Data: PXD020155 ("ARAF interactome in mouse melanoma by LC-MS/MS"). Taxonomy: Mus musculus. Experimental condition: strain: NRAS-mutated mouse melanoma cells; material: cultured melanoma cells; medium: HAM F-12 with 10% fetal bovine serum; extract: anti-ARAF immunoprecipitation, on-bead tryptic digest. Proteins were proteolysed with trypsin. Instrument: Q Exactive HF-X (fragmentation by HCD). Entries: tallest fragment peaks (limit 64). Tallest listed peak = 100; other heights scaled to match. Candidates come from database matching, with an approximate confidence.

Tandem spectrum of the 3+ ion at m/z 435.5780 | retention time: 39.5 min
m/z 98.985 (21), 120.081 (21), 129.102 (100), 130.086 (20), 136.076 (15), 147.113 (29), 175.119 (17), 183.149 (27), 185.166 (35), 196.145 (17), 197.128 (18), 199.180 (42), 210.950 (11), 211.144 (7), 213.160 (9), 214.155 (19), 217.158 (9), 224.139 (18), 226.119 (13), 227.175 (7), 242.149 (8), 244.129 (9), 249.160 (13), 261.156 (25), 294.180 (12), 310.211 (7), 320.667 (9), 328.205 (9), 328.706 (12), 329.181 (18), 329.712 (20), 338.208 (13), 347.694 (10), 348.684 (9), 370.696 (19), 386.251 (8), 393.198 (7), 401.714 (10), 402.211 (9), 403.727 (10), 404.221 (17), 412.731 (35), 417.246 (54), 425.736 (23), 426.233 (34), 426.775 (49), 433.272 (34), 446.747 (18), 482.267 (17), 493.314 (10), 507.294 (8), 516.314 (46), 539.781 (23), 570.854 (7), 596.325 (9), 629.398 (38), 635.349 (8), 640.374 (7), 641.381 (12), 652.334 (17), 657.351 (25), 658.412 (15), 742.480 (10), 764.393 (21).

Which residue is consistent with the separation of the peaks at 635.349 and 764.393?
The spacing comes out at 129.044. That corresponds to glutamate (E), residue mass 129.043.

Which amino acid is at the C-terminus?
It is lysine (K).

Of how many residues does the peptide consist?
It contains 12 residues.

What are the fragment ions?
120.081 imm(F)
129.102 y1-H2O
130.086 y1-NH3
147.113 y1
199.180 a2
227.175 b2
294.180 y2
329.181 internal AKE
426.233 b8-H2O 2+
446.747 y8 2+
482.267 y9 2+
507.294 y5
539.781 y10 2+
596.325 y11 2+
635.349 y6
764.393 y7

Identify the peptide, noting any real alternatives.
LLDAKEQAAAFK
Estimated probability: 0.99
Likely also present: QLIVGVNK, charge 2, m/z 435.77; its peaks: b2 242.149, y2 261.156, y4 417.246, y5 516.314, y6 629.398, y7 742.480